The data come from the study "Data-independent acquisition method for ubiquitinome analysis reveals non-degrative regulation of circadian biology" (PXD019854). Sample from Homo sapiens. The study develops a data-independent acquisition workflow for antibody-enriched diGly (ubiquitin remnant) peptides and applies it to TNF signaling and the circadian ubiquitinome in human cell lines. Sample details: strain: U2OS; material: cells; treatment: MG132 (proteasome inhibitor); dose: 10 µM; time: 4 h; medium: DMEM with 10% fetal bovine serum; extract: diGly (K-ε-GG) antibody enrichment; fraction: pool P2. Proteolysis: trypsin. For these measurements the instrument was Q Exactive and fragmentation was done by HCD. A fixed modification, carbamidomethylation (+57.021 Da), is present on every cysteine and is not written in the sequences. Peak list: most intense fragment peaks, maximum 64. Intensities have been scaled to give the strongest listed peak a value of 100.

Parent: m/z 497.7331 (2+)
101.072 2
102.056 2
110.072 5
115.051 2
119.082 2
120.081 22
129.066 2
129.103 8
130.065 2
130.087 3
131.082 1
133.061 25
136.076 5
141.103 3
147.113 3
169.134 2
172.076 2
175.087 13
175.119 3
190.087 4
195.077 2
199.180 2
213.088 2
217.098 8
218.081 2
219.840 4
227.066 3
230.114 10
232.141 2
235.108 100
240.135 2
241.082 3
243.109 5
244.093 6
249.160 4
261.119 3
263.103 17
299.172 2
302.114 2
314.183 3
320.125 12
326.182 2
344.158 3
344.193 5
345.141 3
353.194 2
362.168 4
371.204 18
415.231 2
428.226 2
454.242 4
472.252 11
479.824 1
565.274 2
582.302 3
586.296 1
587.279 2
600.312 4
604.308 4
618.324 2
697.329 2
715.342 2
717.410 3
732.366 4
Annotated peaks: 101.07 [imm Q], 115.05 [y1-H2O], 120.08 [imm F], 129.07 [internal GA], 133.06 [y1], 230.11 [internal TQ], 235.11 [a2], 243.11 [y2-H2O], 244.09 [y2-NH3], 261.12 [y2], 263.10 [b2], 302.11 [b3-H2O], 314.18 [internal AK(+114.04)], 320.13 [b3], 326.18 [internal K(+114.04)T-H2O], 344.16 [y3-H2O], 344.19 [internal K(+114.04)T], 345.14 [y3-NH3], 362.17 [y3], 371.20 [internal GAK(+114.04)], 415.23 [internal AK(+114.04)T], 454.24 [internal K(+114.04)TQ-H2O], 472.25 [internal K(+114.04)TQ], 586.30 [y4-H2O], 587.28 [y4-NH3], 604.31 [y4], 715.34 [y6-NH3], 732.37 [y6]
Likeliest peptide: DFGAK(+114.04)TQN (prob. 99%)
PTMs: a diglycine remnant of ubiquitin on K5 | Chemical formula: C41H63N13O16 | Explained intensity: 71% | From protein: Probable ATP-dependent RNA helicase DDX5 (DDX5, P17844) | Residues: 525-532 | Species: Homo sapiens | Precursor neutral mass: 993.452 Da